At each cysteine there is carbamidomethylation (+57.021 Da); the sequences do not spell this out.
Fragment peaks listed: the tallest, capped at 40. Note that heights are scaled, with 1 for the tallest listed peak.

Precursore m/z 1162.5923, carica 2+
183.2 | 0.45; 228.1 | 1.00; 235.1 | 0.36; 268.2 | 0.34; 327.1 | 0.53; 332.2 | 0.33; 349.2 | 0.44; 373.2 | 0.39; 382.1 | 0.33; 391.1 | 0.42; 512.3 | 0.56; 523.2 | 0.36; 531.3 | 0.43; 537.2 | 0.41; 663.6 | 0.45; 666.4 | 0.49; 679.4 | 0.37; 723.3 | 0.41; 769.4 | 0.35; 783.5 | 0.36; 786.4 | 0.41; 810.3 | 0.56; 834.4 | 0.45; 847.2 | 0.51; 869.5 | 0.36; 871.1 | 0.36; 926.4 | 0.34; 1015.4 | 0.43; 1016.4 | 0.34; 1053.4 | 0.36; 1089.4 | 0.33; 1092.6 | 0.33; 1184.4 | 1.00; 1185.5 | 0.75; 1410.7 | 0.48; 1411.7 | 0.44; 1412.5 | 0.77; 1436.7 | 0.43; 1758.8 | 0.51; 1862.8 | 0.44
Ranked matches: {"INYAPILQNLMQDANISSYR": "90%"}
Mods: none
Calculated mass: 2323.1631 Da
Precursor error: +3.0 ppm
Intensity explained: 30%
Protein's organism: Trichodesmium erythraeum
Labelled peaks:
228.1: b2
373.2: b3-H2O
391.1: b3
512.3: y4
810.3: y7
1053.4: y9
1184.4: y10
1185.5: y10 iso1
1862.8: y16

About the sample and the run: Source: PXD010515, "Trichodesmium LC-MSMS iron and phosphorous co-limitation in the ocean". Material from Trichodesmium erythraeum IMS101 was analysed. Sample conditions: strain: IMS101. The protein sample was treated with trypsin for digestion. Recorded on Orbitrap Fusion. Fragment tolerance: 0.5 m/z.